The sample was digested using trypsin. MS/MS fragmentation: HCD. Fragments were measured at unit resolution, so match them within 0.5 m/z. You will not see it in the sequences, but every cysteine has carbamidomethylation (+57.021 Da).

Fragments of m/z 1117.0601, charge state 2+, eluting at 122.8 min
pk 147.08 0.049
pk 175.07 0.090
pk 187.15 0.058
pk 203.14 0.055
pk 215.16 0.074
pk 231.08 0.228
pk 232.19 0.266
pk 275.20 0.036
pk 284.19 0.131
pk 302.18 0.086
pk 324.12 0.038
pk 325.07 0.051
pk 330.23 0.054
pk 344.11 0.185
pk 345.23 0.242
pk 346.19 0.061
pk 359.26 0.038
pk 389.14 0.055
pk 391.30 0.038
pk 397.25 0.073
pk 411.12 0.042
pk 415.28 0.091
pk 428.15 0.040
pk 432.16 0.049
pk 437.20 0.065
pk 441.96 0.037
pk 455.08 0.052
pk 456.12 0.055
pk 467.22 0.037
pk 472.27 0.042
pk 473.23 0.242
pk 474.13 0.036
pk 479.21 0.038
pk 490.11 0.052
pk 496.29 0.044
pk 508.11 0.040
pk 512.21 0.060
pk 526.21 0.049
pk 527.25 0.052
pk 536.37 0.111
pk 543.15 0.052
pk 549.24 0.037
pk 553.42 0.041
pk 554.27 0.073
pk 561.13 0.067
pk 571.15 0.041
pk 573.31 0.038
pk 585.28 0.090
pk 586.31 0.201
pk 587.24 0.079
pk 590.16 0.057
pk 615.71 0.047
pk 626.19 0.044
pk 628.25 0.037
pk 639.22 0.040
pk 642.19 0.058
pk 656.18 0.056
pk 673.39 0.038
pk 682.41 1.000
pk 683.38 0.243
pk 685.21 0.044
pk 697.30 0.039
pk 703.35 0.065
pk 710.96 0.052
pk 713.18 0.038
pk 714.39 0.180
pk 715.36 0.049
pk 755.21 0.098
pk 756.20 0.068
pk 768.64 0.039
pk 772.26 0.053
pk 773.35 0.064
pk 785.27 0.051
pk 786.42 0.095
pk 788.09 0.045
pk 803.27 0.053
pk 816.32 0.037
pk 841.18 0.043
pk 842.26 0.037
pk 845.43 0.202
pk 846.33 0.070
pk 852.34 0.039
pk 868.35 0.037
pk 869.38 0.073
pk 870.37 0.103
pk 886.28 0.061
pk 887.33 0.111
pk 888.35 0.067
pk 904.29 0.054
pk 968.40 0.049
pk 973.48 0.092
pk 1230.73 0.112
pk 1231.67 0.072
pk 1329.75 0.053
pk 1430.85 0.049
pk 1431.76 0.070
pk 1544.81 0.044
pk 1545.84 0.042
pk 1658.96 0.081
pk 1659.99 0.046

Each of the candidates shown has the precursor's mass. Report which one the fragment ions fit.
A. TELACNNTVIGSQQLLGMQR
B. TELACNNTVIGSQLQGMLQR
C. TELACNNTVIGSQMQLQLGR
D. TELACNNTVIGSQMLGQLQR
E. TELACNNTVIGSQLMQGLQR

Which one? C, TELACNNTVIGSQMQLQLGR. b and y ions that find a matching peak: 15 for A, 15 for B, 20 for C, 16 for D and 16 for E.

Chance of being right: 99%
Assigned peaks: [(232.19, "y2"), (473.23, "y4"), (345.23, "y3"), (231.08, "b2"), (845.43, "y7"), (586.31, "y5"), (344.11, "b3"), (714.39, "y6"), (1230.73, "y11"), (887.33, "b8-17"), (786.42, "b7-17"), (973.48, "y8"), (415.28, "b4"), (175.07, "y1"), (1658.96, "y15"), (587.24, "y5 M+1"), (215.16, "y2-17"), (397.25, "b4-18"), (1231.67, "y11 M+1"), (846.33, "y7 M+1"), (888.35, "b8-17 M+1"), (886.28, "b8-18"), (203.14, "a2"), (904.29, "b8"), (803.27, "b7"), (1329.75, "y12"), (785.27, "b7-18"), (715.36, "y6 M+1"), (1430.85, "y13"), (1659.99, "y15 M+1"), (1544.81, "y14"), (1545.84, "y14 M+1"), (697.30, "y6-17"), (474.13, "y4 M+1")]